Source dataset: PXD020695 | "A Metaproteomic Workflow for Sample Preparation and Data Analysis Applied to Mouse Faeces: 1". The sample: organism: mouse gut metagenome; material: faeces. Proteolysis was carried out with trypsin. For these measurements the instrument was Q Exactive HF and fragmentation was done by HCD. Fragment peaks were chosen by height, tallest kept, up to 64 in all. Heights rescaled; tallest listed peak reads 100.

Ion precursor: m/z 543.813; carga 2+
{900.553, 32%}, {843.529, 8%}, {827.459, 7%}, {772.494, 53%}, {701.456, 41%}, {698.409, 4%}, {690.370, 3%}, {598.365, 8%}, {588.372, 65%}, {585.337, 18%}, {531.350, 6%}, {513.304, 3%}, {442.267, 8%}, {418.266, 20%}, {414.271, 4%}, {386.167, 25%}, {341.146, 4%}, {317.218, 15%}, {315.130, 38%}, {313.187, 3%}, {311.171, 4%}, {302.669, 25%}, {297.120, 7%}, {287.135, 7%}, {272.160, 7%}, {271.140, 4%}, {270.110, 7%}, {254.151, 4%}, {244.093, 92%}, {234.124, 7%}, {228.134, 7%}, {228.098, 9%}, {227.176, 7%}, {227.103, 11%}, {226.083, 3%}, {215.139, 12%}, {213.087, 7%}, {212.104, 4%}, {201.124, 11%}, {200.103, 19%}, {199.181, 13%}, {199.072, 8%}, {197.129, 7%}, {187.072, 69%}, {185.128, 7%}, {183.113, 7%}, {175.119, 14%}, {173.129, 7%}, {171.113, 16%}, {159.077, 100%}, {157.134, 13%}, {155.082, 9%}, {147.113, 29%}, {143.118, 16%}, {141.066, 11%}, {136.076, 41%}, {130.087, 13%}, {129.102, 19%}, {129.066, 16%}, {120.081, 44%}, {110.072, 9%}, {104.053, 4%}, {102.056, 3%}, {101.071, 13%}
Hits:
1. DAGAAIGLTGIK, probability 99%
Mods: none
Chemical formula: C47H83N13O16
Monoisotopic mass: 1085.6081 Da
Backbone bonds with an ion: 9 of 11
Stretches of unproven order: D1-A2, G10-I11
Annotated peaks:
101.071	internal AG-CO
129.066	internal AG
129.102	y1-H2O+
130.087	y1-NH3+
143.118	internal IG-CO
147.113	y1+
157.134	internal AI-CO
159.077	a2+
171.113	internal IG
185.128	internal AI
187.072	b2+
197.129	internal LT-H2O
200.103	internal AGA
215.139	internal LT
226.083	b3-H2O+
244.093	b3+
254.151	internal GLT-H2O
271.140	internal AGAA
272.160	internal GLT
287.135	a4+
297.120	b4-H2O+
313.187	internal GAAI
315.130	b4+
317.218	y3+
386.167	b5+
418.266	y4+
442.267	y10-NH3++
531.350	y5+
588.372	y6+
701.456	y7+
772.494	y8+
843.529	y9+
900.553	y10+